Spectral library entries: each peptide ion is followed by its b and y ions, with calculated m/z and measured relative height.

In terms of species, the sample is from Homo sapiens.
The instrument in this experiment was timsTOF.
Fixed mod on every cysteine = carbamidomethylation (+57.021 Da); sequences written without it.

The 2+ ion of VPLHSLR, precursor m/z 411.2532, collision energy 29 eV
197.128 30 b2
288.203 17 y2
375.235 100 y3
512.294 46 y4
534.303 7 b5
625.378 27 y5

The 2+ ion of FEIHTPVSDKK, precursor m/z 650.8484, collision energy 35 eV
275.208 57 y2
277.118 95 b2
477.267 47 y4
527.261 100 b4
628.309 82 b5
673.388 88 y6
774.436 93 y7
911.495 50 y8
1026.489 58 b9

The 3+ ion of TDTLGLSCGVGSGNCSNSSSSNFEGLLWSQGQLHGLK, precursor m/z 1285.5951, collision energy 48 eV
488.235 98 b5
601.319 62 b6
752.441 68 y7
1004.472 11 b10
1145.067 85 y21^2+
1426.157 100 y27^2+

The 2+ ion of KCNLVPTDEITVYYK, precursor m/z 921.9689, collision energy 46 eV
289.133 69 b2
310.176 42 y2
473.239 62 y3
516.260 40 b4
572.308 32 y4
615.328 62 b5
673.356 56 y5
712.381 42 b6
813.429 32 b7
1057.498 57 b9
1228.610 100 y10

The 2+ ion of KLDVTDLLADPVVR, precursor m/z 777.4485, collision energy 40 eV
456.282 66 b4
470.309 87 y4
585.336 35 y5
656.373 49 y6
672.356 100 b6
769.457 37 y7
785.440 24 b7
882.541 25 y8
898.524 21 b8
997.568 8 y9
1084.589 31 b10
1098.615 60 y10